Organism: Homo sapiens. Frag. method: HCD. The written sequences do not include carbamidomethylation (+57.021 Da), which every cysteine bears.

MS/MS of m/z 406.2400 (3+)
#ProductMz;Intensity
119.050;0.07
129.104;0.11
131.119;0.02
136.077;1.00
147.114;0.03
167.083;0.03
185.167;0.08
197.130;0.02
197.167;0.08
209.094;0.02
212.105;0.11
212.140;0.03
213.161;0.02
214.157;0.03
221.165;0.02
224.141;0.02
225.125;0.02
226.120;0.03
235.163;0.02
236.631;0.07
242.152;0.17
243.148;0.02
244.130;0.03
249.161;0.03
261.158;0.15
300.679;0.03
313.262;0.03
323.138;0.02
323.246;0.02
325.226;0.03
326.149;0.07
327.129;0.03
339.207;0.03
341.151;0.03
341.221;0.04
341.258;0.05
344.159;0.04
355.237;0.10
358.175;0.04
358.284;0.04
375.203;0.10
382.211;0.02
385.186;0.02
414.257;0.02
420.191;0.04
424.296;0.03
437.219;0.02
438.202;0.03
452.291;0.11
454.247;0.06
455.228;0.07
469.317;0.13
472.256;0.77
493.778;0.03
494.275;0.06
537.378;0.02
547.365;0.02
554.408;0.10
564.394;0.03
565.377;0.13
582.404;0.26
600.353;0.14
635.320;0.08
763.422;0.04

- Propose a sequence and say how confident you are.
  KVLQLYPNNK
Conf.: 90%

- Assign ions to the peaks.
  y(1)-H2O at 129.104; imm(Y) at 136.077; y(1) at 147.114; int VL-CO at 185.167; int PN at 212.105; int VL at 213.161; int LQ-CO at 214.157; b(4) 2+ at 235.163; y(4) 2+ at 236.631; int LQ at 242.152; y(2)-H2O at 243.148; y(2)-NH3 at 244.130; y(2) at 261.158; a(3) at 313.262; b(3)-H2O at 323.246; int PNN at 326.149; int VLQ at 341.221; b(3) at 341.258; int LQL at 355.237; y(3)-NH3 at 358.175; y(3) at 375.203; b(4)-NH3 at 452.291; y(4)-H2O at 454.247; y(4)-NH3 at 455.228; b(4) at 469.317; y(4) at 472.256; a(5) at 554.408; b(5)-H2O at 564.394; b(5)-NH3 at 565.377; b(5) at 582.404; y(5) at 635.320